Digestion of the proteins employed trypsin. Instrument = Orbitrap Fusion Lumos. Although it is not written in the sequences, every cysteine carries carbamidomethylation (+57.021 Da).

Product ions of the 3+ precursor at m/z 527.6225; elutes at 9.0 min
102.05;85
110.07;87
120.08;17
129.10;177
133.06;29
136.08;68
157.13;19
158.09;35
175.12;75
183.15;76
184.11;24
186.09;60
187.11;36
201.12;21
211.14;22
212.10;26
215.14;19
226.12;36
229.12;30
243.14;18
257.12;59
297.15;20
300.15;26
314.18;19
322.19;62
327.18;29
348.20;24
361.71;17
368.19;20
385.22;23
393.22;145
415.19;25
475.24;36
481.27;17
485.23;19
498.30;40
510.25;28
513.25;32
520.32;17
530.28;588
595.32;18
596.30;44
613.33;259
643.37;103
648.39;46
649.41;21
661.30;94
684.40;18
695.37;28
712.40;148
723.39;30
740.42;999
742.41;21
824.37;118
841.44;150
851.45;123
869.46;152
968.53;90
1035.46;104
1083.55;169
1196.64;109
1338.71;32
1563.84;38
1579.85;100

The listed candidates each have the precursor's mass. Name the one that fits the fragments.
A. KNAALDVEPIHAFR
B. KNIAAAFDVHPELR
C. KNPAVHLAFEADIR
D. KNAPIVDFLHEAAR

A, KNAALDVEPIHAFR.

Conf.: 0.99
Fragment ions: immonium E = 102.05; immonium H = 110.07; immonium F = 120.08; y(1)-NH3 = 158.09; y(1) = 175.12; internal PI-CO = 183.15; b(4)-H2O^2+ = 184.11; internal NA = 186.09; internal LD-CO = 201.12; internal PI = 211.14; b(2)-NH3 = 226.12; internal LD = 229.12; b(2) = 243.14; internal NAA = 257.12; b(3)-NH3 = 297.15; internal ALD = 300.15; b(3) = 314.18; y(2) = 322.19; internal PIH = 348.20; b(4)-NH3 = 368.19; b(4) = 385.22; y(3) = 393.22; b(5)-NH3 = 481.27; b(5) = 498.30; y(4)-NH3 = 513.25; y(4) = 530.28; b(6)-H2O = 595.32; b(6)-NH3 = 596.30; b(6) = 613.33; y(5) = 643.37; a(7) = 684.40; b(7)-NH3 = 695.37; b(7) = 712.40; y(6)-NH3 = 723.39; y(6) = 740.42; b(8) = 841.44; y(7)-H2O = 851.45; y(7) = 869.46; y(8) = 968.53; y(9) = 1083.55; y(10) = 1196.64; y(12) = 1338.71